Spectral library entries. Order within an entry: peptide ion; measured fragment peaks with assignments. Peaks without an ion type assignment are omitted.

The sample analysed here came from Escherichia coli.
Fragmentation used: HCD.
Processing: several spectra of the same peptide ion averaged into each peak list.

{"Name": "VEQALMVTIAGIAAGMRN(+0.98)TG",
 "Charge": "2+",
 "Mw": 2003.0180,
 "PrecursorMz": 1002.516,
 "peak_mz": [201.123,229.118,311.135,316.169,329.145,357.177,415.237,428.214,442.229,513.304,541.299,636.276,672.341,707.312,771.406,778.349,854.443,891.437,948.457,1019.495,1132.580,1233.627,1332.694,1463.738,1576.819,1647.855,1648.844],
 "rel": [15,17,10,9,11,36,10,37,12,10,31,25,28,24,15,40,17,13,86,90,38,100,58,59,24,9,10],
 "annotation": ["a2","b2","internal EQA-H2O","internal ALM","internal EQA","b3","internal ALMV","b4","internal EQAL","a5","b5","y6","b6","y7","b7","y8","b8-H2O","y9","y10","y11","y12","y13","y14","y15","y16","y17","y17 iso1"]}
Probability correct: 0.99

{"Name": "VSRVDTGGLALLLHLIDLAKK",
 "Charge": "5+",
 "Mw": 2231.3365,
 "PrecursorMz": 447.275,
 "peak_mz": [458.238,459.330,469.299,525.841,557.308,574.359,582.383,638.924,674.444,687.444,772.399,800.528,885.482,937.588],
 "rel": [54,38,100,58,50,37,96,75,96,42,97,65,30,54],
 "annotation": ["internal SRVD","y4","y8^2+","y9^2+","b5","y5","y10^2+","y11^2+","y12^2+","y6","b8","y7","b9","y8"]}
Probability correct: 0.99

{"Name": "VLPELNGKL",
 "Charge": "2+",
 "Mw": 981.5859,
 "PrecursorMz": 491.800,
 "peak_mz": [185.165,213.160,377.212,385.724,431.262,454.229,511.249,544.345,639.352,673.388,753.418,770.441],
 "rel": [100,30,9,94,10,10,6,24,24,21,7,91],
 "annotation": ["a2","b2","y7-NH3^2+","y7^2+","y4","internal PELN","internal PELNG","y5","internal PELNGK","y6","y7-NH3","y7"]}
Probability correct: 0.99